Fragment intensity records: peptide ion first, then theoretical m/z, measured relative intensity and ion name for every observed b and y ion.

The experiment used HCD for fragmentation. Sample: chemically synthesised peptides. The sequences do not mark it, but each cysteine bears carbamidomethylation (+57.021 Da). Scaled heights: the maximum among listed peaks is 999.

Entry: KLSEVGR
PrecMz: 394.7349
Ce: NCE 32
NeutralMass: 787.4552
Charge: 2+
peak_list:
  - [175.119, 150, "y1"]
  - [232.140, 50, "y2"]
  - [242.186, 20, "b2"]
  - [331.209, 170, "y3"]
  - [460.251, 70, "y4"]
  - [547.283, 999, "y5"]
  - [660.367, 709, "y6"]

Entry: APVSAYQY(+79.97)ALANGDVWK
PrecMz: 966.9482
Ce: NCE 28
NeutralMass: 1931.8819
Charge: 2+
peak_list:
  - [147.113, 180, "y1"]
  - [169.097, 759, "b2"]
  - [268.166, 480, "b3"]
  - [333.192, 709, "y2"]
  - [355.198, 539, "b4"]
  - [426.235, 480, "b5"]
  - [432.261, 220, "y3"]
  - [589.298, 200, "b6"]
  - [604.309, 420, "y5"]
  - [718.352, 659, "y6"]
  - [789.389, 679, "y7"]
  - [902.473, 240, "y8"]
  - [931.430, 380, "y16^2+"]
  - [973.510, 679, "y9"]
  - [1144.507, 589, "b10"]
  - [1215.545, 170, "b11"]
  - [1216.540, 829, "y10"]
  - [1507.662, 999, "y12"]
  - [1665.731, 410, "y14"]

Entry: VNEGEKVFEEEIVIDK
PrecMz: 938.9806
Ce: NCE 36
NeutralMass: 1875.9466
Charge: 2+
peak_list:
  - [147.113, 400, "y1"]
  - [214.119, 370, "b2"]
  - [262.140, 999, "y2"]
  - [343.161, 120, "b3"]
  - [375.224, 679, "y3"]
  - [400.183, 70, "b4"]
  - [474.292, 390, "y4"]
  - [529.225, 150, "b5"]
  - [587.376, 100, "y5"]
  - [645.796, 120, "b11^2+"]
  - [657.320, 200, "b6"]
  - [702.338, 20, "b12^2+"]
  - [716.419, 60, "y6"]
  - [756.389, 360, "b7"]
  - [845.461, 70, "y7"]
  - [903.457, 120, "b8"]
  - [974.504, 170, "y8"]
  - [1032.500, 130, "b9"]
  - [1121.573, 260, "y9"]
  - [1161.542, 130, "b10"]
  - [1220.641, 120, "y10"]
  - [1290.585, 350, "b11"]
  - [1348.736, 30, "y11"]
  - [1403.669, 110, "b12"]
  - [1534.800, 20, "y13"]

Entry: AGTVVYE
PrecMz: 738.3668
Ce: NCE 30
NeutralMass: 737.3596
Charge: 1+
peak_list:
  - [230.114, 140, "b3"]
  - [311.124, 290, "y2"]
  - [329.182, 999, "b4"]
  - [410.192, 150, "y3"]
  - [428.250, 969, "b5"]
  - [509.261, 60, "y4"]
  - [591.314, 220, "b6"]